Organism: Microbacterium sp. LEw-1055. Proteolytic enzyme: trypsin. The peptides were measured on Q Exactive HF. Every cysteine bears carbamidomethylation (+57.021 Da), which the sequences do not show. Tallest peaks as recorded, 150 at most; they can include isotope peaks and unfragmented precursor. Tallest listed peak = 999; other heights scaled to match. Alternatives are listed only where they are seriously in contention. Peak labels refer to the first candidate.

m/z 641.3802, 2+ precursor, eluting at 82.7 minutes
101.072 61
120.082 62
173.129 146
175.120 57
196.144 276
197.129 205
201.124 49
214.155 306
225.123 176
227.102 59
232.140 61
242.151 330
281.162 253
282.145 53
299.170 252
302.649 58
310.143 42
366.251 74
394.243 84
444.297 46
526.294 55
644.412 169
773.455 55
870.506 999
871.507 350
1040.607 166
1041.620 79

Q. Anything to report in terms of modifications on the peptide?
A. No, there is none to report.

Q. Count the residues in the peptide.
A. Peptide length = 12 residues.

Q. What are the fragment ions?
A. 175.120 [y1], 232.140 [y2], 444.297 [y4], 644.412 [y6], 773.455 [y7], 870.506 [y8], 1040.607 [y10], 242.151 [b2], 299.170 [b3], 225.123 [b2-NH3], 281.162 [b3-H2O], 282.145 [b3-NH3], 394.243 [b4-H2O], 101.072 [a1], 214.155 [a2], 173.129 [internal TV-CO], 201.124 [internal TV], 227.102 [internal PE], 871.507 [y8 M+1]

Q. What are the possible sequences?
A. QLGLPETVVIGR
Reliability: 99%
Other contenders: none found